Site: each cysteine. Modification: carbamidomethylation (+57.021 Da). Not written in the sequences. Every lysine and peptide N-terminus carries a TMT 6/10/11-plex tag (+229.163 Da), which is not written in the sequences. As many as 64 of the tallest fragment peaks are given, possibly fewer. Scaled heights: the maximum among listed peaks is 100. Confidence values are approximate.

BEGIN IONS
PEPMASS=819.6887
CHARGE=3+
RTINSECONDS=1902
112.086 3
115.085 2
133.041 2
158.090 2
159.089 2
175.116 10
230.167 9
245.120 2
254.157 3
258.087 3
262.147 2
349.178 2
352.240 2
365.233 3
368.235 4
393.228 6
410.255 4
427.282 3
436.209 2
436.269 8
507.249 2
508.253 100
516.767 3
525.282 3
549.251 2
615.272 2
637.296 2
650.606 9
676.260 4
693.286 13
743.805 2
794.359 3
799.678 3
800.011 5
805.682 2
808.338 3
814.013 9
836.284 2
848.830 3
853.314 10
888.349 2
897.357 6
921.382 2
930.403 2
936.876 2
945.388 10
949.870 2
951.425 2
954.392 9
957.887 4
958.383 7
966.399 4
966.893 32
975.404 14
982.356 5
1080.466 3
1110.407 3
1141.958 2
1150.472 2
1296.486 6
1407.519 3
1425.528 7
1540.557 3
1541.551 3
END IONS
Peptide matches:
  YDPRRDEWQECPCSSSR | 99%
PTMs: only the fixed ones
Elemental formula: C98[13C]4H154N31[15N]O35S2
Calculated mass: 2456.0800 Da
Error: -14.5 ppm
Bonds covered: 14 of 16
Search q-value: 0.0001
Neutral mass: 2456.044 Da
Order not fixed by the main ion series: P3-R4, P12-C13
Peak labels:
- 112.09: R-NH3 immonium
- 133.04: C(cam) immonium
- 158.09: y1-NH3
- 159.09: W immonium
- 175.12: y1
- 230.17: tag ion
- 245.12: y2-NH3
- 254.16: int PR
- 258.09: int CP
- 262.15: y2
- 349.18: y3
- 365.23: a1
- 393.23: b1
- 410.26: int PRR
- 436.21: y4
- 508.25: b2
- 516.77: b6²⁺
- 525.28: int DPRR
- 650.61: y15³⁺
- 676.26: y6-NH3
- 693.29: y6
- 794.36: b10-NH3²⁺
- 814.01: prec-NH3³⁺
- 836.28: y7-NH3
- 848.83: y13²⁺
- 853.31: y7
- 966.40: y15-H2O²⁺
- 966.89: y15-NH3²⁺
- 975.40: y15²⁺
- 982.36: y8
- 1110.41: y9
- 1296.49: y10
- 1407.52: y11-H2O
- 1425.53: y11
- 1540.56: y12
- 1541.55: y12 iso1

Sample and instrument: Sampled organism(s): Mus musculus. Sample details: run type: fraction series; material: striatum; mixed conditions: vehicle + L-dopa and sitagliptin + L-dopa; fraction: fraction 01. Peptides were produced with trypsin as the protease. The fragmentation method was HCD, and the measurements were made on Orbitrap Exploris 240.